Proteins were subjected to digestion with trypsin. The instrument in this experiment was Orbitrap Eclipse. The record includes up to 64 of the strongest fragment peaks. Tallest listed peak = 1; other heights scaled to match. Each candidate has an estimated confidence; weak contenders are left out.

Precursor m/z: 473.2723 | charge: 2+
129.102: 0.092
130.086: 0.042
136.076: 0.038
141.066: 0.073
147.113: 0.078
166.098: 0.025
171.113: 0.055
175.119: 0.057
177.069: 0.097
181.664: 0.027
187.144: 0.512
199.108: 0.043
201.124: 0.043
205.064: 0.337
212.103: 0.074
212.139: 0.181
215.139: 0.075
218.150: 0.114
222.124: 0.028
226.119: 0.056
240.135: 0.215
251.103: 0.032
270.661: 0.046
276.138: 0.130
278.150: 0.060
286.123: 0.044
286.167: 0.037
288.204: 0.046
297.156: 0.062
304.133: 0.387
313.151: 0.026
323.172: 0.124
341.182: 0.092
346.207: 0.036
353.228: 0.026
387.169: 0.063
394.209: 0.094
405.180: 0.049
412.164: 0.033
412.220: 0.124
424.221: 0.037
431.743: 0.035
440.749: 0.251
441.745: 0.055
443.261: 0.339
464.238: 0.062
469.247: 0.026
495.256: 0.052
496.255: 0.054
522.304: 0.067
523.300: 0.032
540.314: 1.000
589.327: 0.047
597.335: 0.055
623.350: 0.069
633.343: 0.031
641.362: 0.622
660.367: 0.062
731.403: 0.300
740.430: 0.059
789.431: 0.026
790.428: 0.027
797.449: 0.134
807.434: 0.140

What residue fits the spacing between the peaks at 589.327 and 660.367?
The gap amounts to 71.040; the matching residue is alanine (A) at residue mass 71.037.

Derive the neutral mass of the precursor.
944.530 Da = 2 × (m/z − 1.00728).

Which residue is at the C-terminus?
K, that is, lysine.

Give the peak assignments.
m/z 147.113: y1 +K
m/z 218.150: y2 +A
m/z 589.327: y6
m/z 660.367: y7 +A
m/z 731.403: y8 +A
m/z 215.139: b2 +TI
m/z 129.102: y1-H2O
m/z 130.086: y1-NH3
m/z 201.124: y2-NH3
m/z 286.167: y6-H2O²⁺
m/z 187.144: a2

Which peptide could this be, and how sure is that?
TIAAGNTVAK
Assignment confidence: 99%